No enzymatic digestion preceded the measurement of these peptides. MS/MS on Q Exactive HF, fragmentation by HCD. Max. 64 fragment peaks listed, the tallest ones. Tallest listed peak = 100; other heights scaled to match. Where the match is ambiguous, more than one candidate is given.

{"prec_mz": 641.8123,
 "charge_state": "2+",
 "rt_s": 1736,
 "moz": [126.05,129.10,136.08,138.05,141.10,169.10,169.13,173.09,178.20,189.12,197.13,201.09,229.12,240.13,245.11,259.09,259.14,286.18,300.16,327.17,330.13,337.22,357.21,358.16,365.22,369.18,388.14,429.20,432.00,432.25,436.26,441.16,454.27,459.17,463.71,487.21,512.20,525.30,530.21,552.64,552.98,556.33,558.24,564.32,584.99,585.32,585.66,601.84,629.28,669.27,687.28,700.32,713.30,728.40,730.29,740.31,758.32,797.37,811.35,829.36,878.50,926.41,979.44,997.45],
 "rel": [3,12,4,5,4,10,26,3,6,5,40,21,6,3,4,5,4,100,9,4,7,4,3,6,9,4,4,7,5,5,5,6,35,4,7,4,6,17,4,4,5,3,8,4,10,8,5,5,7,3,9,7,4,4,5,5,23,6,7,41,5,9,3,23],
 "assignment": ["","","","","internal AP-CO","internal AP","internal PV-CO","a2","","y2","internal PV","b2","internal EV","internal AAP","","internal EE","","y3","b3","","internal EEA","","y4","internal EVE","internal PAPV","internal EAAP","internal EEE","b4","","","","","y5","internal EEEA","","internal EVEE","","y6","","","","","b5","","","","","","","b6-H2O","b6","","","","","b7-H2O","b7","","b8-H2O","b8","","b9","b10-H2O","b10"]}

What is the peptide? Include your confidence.
AEVEEEAAPAPVA [0.99]

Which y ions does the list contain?
y2, y3, y4, y5 and y6.

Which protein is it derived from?
Uncharacterized protein (LOC112274277, A0A2K1IR35), residues 2096 to 2108 (other genes whose proteins hold it: 7).